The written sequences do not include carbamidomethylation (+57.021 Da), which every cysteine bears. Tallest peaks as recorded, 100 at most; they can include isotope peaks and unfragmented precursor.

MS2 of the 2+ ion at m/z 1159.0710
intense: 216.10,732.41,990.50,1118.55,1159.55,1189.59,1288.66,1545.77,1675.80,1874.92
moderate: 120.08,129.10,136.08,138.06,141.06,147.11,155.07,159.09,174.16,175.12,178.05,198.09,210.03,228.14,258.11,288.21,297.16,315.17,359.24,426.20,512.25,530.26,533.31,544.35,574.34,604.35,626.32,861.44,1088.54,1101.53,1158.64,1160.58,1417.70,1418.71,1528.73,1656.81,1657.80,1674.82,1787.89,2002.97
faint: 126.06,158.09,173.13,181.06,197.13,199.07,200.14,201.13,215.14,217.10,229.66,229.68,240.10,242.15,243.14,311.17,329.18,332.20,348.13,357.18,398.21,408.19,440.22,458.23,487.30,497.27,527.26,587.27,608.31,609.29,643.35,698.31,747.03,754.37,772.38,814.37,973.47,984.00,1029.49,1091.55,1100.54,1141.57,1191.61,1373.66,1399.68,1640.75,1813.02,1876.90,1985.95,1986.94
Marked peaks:
- 175.12: y1+
- 288.21: y2+
- 359.24: y3+
- 487.30: y4+
- 574.34: y5+
- 732.41: y7+
- 861.44: y8+
- 990.50: y9+
- 1118.55: y10+
- 1189.59: y11+
- 1288.66: y12+
- 1417.70: y13+
- 1545.77: y14+
- 1674.82: y15+
- 1787.89: y16+
- 1874.92: y17+
- 2002.97: y18+
- 216.10: b2+
- 315.17: b3+
- 530.26: b5+
- 643.35: b6+
- 1029.49: b9+
- 158.09: y1-NH3+
- 973.47: y9-NH3+
- 1100.54: y10-H2O+
- 1101.53: y10-NH3+
- 1399.68: y13-H2O+
- 1528.73: y14-NH3+
- 1656.81: y15-H2O+
- 1985.95: y18-NH3+
- 198.09: b2-H2O+
- 199.07: b2-NH3+
- 297.16: b3-H2O+
- 426.20: b4-NH3+
- 512.25: b5-H2O+
- 626.32: b6-NH3+
- 754.37: b7-H2O+
- 173.13: internal SL-CO
- 200.14: internal QV-CO
- 201.13: internal SL
- 215.14: internal LE-CO
- 228.14: internal QV
- 240.10: internal EQ-H2O
- 243.14: internal LE
- 258.11: internal EQ
- 311.17: internal QSL-H2O
- 329.18: internal QSL
- 357.18: internal QEV
- 458.23: internal QSLE
- 217.10: b2+ 13C
- 1418.71: y13+ 13C
- 1657.80: y15-H2O+ 13C
Leading candidate: SQVQSLEQEVAQEEGTSQALR
Confidence in the match: 99%
Formula: C94H157N29O39; Calculated mass: 2316.1193 Da; Mass error: +3.5 ppm; Share of listed intensity explained: 70%; From protein: Centrosomal protein of 85 kDa (CEP85, Q6P2H3); Species: Homo sapiens; Order taken from the database: S1-Q2, G15-T16

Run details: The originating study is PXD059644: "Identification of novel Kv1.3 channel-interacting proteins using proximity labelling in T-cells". The sample derives from Homo sapiens. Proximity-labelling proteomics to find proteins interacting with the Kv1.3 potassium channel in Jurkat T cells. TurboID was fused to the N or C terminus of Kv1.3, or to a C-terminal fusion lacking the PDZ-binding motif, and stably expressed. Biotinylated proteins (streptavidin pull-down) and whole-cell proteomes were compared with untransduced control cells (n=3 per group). Sample details: strain: Jurkat clone E6-1; material: cells; medium: RPMI-1640 with 10% FBS. The protease used was trypsin. The instrument was Q Exactive. Fragment m/z values are singly charged equivalents where a charge could be assigned, and as recorded otherwise.